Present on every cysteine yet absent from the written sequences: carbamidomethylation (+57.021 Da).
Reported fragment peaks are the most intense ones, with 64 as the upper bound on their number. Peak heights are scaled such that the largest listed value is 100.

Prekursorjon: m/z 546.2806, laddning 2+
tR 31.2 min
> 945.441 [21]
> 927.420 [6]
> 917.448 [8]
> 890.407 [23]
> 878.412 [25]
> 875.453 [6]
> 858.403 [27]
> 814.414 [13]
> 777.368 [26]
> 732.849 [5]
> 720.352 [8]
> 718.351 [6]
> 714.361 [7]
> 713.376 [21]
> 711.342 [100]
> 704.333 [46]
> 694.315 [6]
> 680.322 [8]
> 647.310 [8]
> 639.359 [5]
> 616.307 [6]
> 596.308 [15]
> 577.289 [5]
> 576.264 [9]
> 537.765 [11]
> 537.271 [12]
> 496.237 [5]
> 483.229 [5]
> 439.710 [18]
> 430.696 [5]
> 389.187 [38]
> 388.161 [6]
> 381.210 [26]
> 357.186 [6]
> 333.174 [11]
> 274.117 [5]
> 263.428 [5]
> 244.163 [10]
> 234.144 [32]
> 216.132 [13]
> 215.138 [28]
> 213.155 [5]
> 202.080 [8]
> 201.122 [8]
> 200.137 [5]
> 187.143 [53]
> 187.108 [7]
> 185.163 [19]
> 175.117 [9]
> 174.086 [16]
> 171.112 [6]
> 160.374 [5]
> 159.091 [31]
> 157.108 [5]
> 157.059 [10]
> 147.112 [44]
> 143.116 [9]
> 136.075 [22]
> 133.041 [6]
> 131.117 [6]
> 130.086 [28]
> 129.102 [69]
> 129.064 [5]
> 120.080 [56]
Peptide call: RYYIDFSK (very strong)
Calculated monoisotopic mass: 1090.5447 Da
Mass error: +1.7 ppm
Bond coverage: 5 of 7
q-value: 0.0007
Precursor neutral mass: 1090.547 Da
Order taken from the database: R1-Y3
Explained peaks: 120.080 = imm F, 129.102 = y1-H2O, 130.086 = y1-NH3, 136.075 = imm Y, 147.112 = y1, 216.132 = y2-H2O, 234.144 = y2, 381.210 = y3, 483.229 = b3, 496.237 = y4, 537.271 = parent-H2O++, 537.765 = parent-NH3++, 596.308 = b4, 694.315 = b5-NH3, 711.342 = b5, 858.403 = b6, 917.448 = y7-H2O, 927.420 = b7-H2O, 945.441 = b7

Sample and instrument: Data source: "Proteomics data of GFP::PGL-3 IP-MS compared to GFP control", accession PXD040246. The sample derives from Caenorhabditis elegans. The sample: material: embryos; treatment: heat stress (26 °C); extract: GFP-Trap immunoprecipitation. Proteins were cut into peptides with trypsin. The spectra come from Orbitrap Exploris 480, and fragmentation was by HCD.